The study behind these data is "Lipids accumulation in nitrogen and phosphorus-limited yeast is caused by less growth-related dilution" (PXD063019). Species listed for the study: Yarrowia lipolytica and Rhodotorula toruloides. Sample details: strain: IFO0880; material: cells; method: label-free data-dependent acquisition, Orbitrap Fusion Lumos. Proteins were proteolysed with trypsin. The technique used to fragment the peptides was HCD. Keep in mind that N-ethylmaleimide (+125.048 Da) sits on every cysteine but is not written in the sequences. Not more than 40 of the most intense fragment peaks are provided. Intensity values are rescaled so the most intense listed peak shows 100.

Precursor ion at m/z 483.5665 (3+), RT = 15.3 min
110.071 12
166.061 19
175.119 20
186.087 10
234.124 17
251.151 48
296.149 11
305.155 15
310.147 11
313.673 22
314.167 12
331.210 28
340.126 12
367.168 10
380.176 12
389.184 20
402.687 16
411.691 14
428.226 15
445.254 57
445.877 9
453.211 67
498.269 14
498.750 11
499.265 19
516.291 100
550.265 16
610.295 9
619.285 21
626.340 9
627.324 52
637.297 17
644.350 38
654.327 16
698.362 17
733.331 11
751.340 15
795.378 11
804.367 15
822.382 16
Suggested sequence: IHSDPSNAQ[Ammonia-loss]ANGVR - probable
PTMs: ammonia loss on Q9
Share of listed intensity explained: 78%
Backbone bonds with an ion: 11 of 13
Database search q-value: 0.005
Protein's organism: Rhodotorula toruloides
Measured neutral mass: 1447.678 Da
Order not shown by the fragments: S3-D4, G12-V13
Marked peaks: imm H at 110.071; y1 at 175.119; int. NA at 186.087; b2 at 251.151; b6-H2O^2 at 310.147; y6^2 at 314.167; y3 at 331.210; int. HSD at 340.126; b7-H2O^2 at 367.168; b8-H2O^2 at 402.687; b8^2 at 411.691; y4-NH3 at 428.226; y4 at 445.254; y13^3 at 445.877; b4 at 453.211; y10^2 at 498.750; y5-NH3 at 499.265; y5 at 516.291; b5 at 550.265; y6-NH3 at 610.295; b6-H2O at 619.285; y6 at 627.324; b6 at 637.297; y7 at 698.362; b7-H2O at 733.331; b7 at 751.340; y8-NH3 at 795.378; b8-H2O at 804.367; b8 at 822.382